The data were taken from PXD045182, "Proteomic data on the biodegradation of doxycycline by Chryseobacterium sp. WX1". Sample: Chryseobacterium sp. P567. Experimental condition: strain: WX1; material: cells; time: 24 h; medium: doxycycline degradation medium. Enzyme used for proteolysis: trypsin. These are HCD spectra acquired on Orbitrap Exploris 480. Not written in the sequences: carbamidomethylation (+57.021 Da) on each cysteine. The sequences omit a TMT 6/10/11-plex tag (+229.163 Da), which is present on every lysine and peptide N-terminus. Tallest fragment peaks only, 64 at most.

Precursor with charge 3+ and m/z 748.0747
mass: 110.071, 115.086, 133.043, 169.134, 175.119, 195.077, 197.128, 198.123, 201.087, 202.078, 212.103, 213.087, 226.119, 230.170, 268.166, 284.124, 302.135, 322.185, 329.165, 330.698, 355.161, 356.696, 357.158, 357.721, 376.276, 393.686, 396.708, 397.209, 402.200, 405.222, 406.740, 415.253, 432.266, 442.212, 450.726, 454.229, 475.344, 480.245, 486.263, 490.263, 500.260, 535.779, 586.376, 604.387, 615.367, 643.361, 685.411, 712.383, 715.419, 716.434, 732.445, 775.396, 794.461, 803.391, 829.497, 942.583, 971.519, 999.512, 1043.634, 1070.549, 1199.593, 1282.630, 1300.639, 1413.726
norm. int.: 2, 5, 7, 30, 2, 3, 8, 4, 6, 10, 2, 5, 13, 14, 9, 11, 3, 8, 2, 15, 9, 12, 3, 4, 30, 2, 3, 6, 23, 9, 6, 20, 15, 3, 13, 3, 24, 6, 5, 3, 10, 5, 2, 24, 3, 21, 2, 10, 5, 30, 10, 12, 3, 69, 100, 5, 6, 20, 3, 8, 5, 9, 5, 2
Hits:
  TTPNCPVAETLPQEVK | 99%
Formula: C92[13C]8H166N22[15N]2O31S
Calculated mass: 2241.2081 Da
Observed mass: 2241.202 Da
Termini: one end was not made by the enzyme
Interpreted peaks:
m/z 376.28: y1
m/z 475.34: y2
m/z 604.39: y3
m/z 732.45: y4
m/z 829.50: y5
m/z 415.25: y5^2+
m/z 942.58: y6
m/z 1043.63: y7
m/z 432.27: b2
m/z 643.36: b4
m/z 803.39: b5
m/z 999.51: b7
m/z 1070.55: b8
m/z 1199.59: b9
m/z 1300.64: b10
m/z 1413.73: b11
m/z 586.38: y3-H2O
m/z 715.42: y4-NH3
m/z 357.72: y4-H2O^2+
m/z 406.74: y5-NH3^2+
m/z 1282.63: b10-H2O
m/z 615.37: a4
m/z 775.40: a5
m/z 971.52: a7
m/z 169.13: internal PV-CO
m/z 197.13: internal PV
m/z 198.12: internal PQ-CO
m/z 201.09: internal AE
m/z 212.10: internal PN
m/z 226.12: internal PQ
m/z 268.17: internal PVA
m/z 284.12: internal AET-H2O
m/z 302.14: internal AET
m/z 355.16: internal PQE
m/z 357.16: internal CPV
m/z 397.21: internal PVAE
m/z 454.23: internal PQEV
m/z 133.04: imm C(cam)
m/z 230.17: tag ion